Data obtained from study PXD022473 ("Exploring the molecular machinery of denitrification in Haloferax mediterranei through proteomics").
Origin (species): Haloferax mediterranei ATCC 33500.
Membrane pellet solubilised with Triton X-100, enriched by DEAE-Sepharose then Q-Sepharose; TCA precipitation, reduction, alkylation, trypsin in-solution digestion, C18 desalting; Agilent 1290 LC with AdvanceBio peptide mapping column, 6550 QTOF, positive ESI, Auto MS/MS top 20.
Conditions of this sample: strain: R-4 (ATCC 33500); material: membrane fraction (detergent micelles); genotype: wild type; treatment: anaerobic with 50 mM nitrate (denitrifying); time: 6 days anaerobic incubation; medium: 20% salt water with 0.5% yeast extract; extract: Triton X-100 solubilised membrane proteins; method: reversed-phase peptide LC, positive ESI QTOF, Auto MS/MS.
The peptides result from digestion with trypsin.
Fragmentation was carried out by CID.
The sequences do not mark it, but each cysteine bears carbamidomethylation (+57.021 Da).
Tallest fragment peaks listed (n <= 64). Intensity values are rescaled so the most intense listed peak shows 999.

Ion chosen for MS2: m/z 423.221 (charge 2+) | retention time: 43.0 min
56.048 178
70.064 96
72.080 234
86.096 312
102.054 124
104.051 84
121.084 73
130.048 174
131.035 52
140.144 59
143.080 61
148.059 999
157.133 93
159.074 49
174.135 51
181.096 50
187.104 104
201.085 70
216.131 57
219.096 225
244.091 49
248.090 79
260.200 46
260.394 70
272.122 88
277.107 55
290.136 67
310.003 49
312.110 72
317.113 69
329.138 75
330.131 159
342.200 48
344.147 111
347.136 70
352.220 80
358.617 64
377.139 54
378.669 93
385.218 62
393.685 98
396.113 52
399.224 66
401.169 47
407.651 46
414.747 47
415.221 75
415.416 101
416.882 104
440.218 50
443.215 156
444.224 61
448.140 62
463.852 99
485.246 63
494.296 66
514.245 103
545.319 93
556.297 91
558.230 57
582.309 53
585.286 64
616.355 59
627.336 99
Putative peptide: IDDVIAAE, fairly confident, 90%
Modified residues: none; Elemental formula: C36H60N8O15; Bond coverage: 5 of 7; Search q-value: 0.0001; Precursor neutral mass: 844.427 Da
Interpreted peaks:
* 72.080 = imm. V
* 86.096 = imm. L/I
* 130.048 = y1-H2O
* 143.080 = internal AA
* 148.059 = y1
* 201.085 = y2-H2O
* 219.096 = y2
* 272.122 = y3-H2O
* 290.136 = y3
* 330.131 = internal DDV
* 344.147 = b3
* 399.224 = internal DVIA
* 415.221 = a4
* 443.215 = b4
* 556.297 = b5
* 627.336 = b6